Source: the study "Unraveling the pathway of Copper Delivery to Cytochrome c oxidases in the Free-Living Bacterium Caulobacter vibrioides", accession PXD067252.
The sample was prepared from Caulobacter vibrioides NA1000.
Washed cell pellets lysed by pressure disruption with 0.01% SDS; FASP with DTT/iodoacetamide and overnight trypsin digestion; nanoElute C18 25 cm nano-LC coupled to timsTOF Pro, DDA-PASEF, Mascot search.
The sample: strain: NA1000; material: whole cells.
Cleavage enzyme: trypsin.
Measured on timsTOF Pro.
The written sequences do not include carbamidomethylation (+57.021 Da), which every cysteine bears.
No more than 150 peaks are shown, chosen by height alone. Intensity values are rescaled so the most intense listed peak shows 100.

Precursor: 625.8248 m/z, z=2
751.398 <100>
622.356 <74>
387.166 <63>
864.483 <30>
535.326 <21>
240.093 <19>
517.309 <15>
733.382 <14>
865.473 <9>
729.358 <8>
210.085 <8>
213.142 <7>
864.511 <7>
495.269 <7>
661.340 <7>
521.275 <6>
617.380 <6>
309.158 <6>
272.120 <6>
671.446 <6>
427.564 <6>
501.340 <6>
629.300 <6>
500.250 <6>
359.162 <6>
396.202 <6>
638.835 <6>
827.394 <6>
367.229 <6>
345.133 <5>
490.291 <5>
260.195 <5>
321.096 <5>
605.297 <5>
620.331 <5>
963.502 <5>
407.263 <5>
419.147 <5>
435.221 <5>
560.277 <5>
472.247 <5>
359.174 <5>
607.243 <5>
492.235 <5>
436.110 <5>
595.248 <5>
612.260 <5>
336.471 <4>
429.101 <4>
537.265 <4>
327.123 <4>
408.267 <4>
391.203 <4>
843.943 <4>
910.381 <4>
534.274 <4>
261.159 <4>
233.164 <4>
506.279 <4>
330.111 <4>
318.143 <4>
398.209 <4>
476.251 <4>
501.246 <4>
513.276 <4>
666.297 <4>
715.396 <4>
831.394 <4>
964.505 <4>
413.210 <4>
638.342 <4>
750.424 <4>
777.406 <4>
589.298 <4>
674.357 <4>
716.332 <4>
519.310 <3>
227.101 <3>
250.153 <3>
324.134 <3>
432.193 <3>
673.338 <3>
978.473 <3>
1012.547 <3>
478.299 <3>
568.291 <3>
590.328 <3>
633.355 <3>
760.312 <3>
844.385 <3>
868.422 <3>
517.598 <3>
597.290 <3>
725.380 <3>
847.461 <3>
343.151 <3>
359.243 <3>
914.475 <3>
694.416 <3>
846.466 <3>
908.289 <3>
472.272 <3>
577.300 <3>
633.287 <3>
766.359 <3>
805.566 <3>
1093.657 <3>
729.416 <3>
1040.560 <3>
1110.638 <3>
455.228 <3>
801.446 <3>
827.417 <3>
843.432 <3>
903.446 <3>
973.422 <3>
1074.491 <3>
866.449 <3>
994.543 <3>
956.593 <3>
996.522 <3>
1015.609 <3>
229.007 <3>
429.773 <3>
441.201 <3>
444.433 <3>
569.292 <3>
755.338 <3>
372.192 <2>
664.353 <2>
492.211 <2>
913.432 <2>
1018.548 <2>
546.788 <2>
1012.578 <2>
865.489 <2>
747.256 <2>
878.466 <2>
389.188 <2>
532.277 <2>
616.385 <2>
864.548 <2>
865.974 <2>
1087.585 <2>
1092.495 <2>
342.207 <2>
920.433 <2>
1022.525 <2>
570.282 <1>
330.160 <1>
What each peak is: 260.195 -> y2, 407.263 -> y3, 478.299 -> y4, 535.326 -> y5, 622.356 -> y6, 751.398 -> y7, 864.483 -> y8, 506.279 -> y9^2, 240.093 -> b2, 387.166 -> b3, 500.250 -> b4, 629.300 -> b5, 716.332 -> b6, 844.385 -> b8, 733.382 -> y7-H2O, 846.466 -> y8-H2O, 847.461 -> y8-NH3, 612.260 -> b5-NH3, 755.338 -> b7-H2O, 359.174 -> a3, 233.164 -> internal FL-CO, 261.159 -> internal FL
Top candidate: (pyro)-QQFLESGAFLK
Certainty: 99%
Mods: cyclisation to pyroglutamate on the N-terminus
Share of listed intensity explained: 44%
Bonds covered: 8 of 10
Protein: Choline dehydrogenase (CCNA_02725, A0A0H3CBD0)
Protein positions: 339-349
Species: Caulobacter vibrioides
Measured neutral mass: 1249.635 Da
Order not fixed by the main ion series: Q1-Q2, L10-K11